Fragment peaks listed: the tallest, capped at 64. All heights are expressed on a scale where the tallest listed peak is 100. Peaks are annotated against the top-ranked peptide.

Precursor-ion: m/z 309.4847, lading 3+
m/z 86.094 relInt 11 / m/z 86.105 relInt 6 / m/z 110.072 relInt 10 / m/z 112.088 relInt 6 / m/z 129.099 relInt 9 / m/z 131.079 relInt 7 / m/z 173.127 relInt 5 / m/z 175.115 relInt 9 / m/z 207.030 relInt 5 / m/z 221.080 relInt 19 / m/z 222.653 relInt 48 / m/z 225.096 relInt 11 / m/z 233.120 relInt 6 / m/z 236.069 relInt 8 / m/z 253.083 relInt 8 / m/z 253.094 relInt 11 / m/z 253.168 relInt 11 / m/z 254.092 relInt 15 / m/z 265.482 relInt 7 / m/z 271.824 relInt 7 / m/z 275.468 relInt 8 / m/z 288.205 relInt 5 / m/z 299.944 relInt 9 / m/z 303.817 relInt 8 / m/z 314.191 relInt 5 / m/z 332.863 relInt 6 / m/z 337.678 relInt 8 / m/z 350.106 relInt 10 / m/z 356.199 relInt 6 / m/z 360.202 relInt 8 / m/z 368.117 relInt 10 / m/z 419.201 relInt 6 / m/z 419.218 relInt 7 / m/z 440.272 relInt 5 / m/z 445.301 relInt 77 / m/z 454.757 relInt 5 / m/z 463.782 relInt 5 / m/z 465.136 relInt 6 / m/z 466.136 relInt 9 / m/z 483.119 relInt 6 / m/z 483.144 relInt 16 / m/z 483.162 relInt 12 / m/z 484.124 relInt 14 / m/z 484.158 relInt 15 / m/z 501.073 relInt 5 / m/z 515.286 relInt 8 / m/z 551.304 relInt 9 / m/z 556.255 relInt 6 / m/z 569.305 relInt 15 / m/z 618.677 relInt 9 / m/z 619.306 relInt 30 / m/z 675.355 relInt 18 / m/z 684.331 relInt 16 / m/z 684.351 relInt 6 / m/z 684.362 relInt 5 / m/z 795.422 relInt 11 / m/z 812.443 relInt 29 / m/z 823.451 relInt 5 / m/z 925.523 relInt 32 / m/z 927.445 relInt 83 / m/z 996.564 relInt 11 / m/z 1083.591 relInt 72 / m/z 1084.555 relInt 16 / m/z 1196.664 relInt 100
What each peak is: 175.115 = y1 +R, 222.653 = y3++ +LR, 337.678 = y5++ +DD, 253.094 = b2 +DH, 368.117 = b3 +D, 483.144 = b4 +D, 314.191 = y2-NH3, 350.106 = b3-H2O, 465.136 = b4-H2O, 225.096 = a2, 86.094 = imm(L/I), 110.072 = imm(H)
Best candidate: DHDDLRR, 65%
Measured neutral mass: 925.432 Da

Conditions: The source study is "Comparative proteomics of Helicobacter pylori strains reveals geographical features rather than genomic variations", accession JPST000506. Experimental condition: organism: Helicobacter pylori. The digest was prepared with trypsin.